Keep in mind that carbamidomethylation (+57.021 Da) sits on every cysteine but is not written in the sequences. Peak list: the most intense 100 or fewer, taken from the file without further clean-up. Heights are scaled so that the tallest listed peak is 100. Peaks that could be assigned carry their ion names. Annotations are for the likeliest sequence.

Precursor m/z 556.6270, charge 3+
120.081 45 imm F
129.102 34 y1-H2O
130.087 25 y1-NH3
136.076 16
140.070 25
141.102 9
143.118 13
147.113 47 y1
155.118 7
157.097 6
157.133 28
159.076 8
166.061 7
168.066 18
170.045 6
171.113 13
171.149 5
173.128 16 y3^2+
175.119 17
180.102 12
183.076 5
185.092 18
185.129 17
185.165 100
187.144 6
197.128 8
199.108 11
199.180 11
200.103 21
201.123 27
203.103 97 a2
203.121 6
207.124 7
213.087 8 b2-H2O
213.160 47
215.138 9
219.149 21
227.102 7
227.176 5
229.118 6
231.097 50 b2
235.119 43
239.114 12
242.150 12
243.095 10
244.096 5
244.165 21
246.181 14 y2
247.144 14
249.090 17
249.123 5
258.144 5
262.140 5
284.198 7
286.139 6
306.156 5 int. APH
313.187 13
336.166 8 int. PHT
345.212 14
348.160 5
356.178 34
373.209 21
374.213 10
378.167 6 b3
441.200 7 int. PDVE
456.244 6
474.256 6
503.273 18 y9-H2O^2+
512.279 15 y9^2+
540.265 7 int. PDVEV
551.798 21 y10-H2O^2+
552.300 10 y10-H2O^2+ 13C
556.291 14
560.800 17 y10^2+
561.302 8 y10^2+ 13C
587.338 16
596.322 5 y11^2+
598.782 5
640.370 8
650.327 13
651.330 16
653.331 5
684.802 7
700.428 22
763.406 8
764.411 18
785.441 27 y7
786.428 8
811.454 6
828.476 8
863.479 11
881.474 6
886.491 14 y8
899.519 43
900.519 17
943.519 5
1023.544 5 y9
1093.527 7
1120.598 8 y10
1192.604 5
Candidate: TEFVAPHTPDVEVVK
How sure: secure, 99%
Mods: none
Error: +1.5 ppm
Share of listed intensity explained: 33%
Backbone bonds with an ion: 10 of 14
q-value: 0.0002
Taxon: Caenorhabditis elegans
Neutral mass: 1666.859 Da
Order not fixed by the main ion series: T1-E2, P9-E12

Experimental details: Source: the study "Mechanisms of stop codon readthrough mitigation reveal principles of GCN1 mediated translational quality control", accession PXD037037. Organisms in this study: Caenorhabditis elegans and Homo sapiens. Digestion of the proteins employed trypsin. For these measurements the instrument was Q Exactive HF and fragmentation was done by HCD.